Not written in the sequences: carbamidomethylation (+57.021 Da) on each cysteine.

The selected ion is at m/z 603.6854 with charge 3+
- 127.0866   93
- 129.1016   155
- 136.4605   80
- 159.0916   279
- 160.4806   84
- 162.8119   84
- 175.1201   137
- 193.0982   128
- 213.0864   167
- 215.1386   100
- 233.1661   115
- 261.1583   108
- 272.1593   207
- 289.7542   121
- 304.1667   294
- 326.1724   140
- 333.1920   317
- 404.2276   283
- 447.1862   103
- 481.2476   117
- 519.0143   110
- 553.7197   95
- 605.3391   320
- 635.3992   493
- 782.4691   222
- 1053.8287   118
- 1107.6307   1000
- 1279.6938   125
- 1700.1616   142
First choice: VGFLIATPDLFPHLLR
Match probability: 0.90
Elemental formula: C88H137N21O20; Error: -0.3 ppm; Bonds covered: 5 of 15; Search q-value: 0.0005; Residues whose order the peaks leave open: V1-F3, L4-T7, P8-L10, P12-L15
Assigned peaks:
- 127.0866   93 ?
- 129.1016   155 a2
- 136.4605   80 ?
- 159.0916   279 ?
- 160.4806   84 ?
- 162.8119   84 ?
- 175.1201   137 y1
- 193.0982   128 ?
- 213.0864   167 internal PD
- 215.1386   100 ?
- 233.1661   115 internal FL-CO
- 261.1583   108 internal FL
- 272.1593   207 ?
- 289.7542   121 ?
- 304.1667   294 b3
- 326.1724   140 internal PDL
- 333.1920   317 ?
- 404.2276   283 ?
- 447.1862   103 ?
- 481.2476   117 ?
- 519.0143   110 ?
- 553.7197   95 ?
- 605.3391   320 ?
- 635.3992   493 y5
- 782.4691   222 y6
- 1053.8287   118 ?
- 1107.6307   1000 y9
- 1279.6938   125 ?
- 1700.1616   142 ?

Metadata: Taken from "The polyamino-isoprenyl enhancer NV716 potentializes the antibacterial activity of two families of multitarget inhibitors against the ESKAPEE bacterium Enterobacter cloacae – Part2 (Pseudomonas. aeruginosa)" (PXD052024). The sample comes from Pseudomonas aeruginosa BWHPSA046. The sample: strain: PAO1; material: total cell lysate; extract: streptavidin enrichment of desthiobiotin-clicked proteins. Protease for the digest: trypsin. Instrument for these spectra: Q Exactive Plus. Fragment peaks have been charge-reduced to 1+ wherever their charge could be determined.